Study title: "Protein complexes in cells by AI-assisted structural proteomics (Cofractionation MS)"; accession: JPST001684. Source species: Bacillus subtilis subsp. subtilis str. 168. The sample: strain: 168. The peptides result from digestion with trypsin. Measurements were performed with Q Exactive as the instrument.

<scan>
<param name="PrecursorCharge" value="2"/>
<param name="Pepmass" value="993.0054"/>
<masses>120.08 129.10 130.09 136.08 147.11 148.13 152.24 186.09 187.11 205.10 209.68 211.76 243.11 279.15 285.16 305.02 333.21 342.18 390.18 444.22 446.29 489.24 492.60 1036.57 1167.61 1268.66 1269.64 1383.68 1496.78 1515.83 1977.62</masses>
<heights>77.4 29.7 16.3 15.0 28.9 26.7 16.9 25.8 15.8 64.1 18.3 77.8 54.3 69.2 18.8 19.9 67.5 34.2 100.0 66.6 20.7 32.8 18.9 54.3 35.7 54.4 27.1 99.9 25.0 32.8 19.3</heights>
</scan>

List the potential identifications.
FGGQVLDTMSIENFISVK (prob. 0.99)

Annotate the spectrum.
147.11: y_1; 333.21: y_3; 446.29: y_4; 1036.57: y_9; 1167.61: y_10; 1268.66: y_11; 1383.68: y_12; 1496.78: y_13; 205.10: b_2; 390.18: b_4; 489.24: b_5; 129.10: y_1-H2O; 130.09: y_1-NH3; 186.09: internal GQ; 243.11: internal GGQ; 285.16: internal GQV; 342.18: internal GGQV; 120.08: imm. F